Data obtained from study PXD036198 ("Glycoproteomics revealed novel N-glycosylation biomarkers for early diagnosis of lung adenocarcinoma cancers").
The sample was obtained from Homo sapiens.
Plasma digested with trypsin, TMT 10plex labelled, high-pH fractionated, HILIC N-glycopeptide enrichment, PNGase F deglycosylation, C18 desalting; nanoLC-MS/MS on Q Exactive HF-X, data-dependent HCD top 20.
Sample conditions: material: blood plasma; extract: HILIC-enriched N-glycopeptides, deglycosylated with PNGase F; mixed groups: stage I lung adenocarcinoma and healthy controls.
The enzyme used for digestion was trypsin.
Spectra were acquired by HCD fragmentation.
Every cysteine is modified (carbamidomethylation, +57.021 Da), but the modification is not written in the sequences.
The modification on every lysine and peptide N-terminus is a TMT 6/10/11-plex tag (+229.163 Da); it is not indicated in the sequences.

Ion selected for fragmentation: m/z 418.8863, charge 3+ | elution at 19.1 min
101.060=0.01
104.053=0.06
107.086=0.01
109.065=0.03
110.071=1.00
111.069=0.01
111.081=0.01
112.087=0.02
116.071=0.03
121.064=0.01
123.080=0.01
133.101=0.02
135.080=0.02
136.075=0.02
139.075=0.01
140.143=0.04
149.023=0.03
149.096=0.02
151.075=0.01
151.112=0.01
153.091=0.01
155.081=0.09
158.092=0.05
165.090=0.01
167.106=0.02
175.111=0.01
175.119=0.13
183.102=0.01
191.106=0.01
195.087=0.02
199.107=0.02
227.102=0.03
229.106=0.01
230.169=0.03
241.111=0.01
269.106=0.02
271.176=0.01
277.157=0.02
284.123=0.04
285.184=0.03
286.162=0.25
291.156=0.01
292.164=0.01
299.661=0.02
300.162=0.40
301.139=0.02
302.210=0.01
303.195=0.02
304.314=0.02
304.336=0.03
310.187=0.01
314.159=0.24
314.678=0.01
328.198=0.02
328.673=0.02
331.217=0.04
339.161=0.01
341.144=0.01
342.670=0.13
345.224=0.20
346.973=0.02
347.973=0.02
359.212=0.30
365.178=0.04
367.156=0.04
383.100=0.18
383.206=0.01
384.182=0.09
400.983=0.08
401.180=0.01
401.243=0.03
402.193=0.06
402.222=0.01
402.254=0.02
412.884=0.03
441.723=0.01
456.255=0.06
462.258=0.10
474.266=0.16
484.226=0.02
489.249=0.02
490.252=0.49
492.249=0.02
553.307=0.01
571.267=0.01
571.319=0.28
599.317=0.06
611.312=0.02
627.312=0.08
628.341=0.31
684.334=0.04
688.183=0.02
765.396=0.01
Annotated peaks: 175.12 y1+ +R | 345.22 y3+ +GL | 474.27 y4+ +E | 571.32 y5+ +P | 286.16 y5++ | 628.34 y6+ +G | 765.40 y7+ +H | 383.21 y7++ | 359.21 b1+ +E | 490.25 b2+ +M | 627.31 b3+ +H | 314.16 b3++ | 684.33 b4+ +G | 342.67 b4++ | 484.23 b7++ +PEG | 158.09 y1-NH3+ | 271.18 y2-NH3+ | 328.20 y3-NH3+ | 456.26 y4-H2O+ | 553.31 y5-H2O+ | 277.16 y5-H2O++ | 611.31 y6-NH3+ | 331.22 a1+ | 462.26 a2+ | 599.32 a3+ | 412.88 precursor-H2O+++ | 155.08 internal GP | 195.09 internal HG | 199.11 internal PE-CO | 227.10 internal PE | 241.11 internal MH-CO | 269.11 internal MH | 284.12 internal GPE | 341.14 internal GPEG | 104.05 imm(M) | 110.07 imm(H) | 112.09 imm(R-NH3) | 230.17 intact tag
Top hit: EMHGPEGLR [0.99]
Modifications: only the fixed ones; Elemental formula: C50[13C]4H88N15[15N]O16S; Monoisotopic mass: 1253.6389 Da; Precursor mass error: -1.5 ppm; Cleavages seen: 8 of 8; Source protein: Alpha-2-macroglobulin (A2M, P01023); Position in protein: 696-704; Measured neutral mass: 1253.637 Da; Order not shown by the fragments: none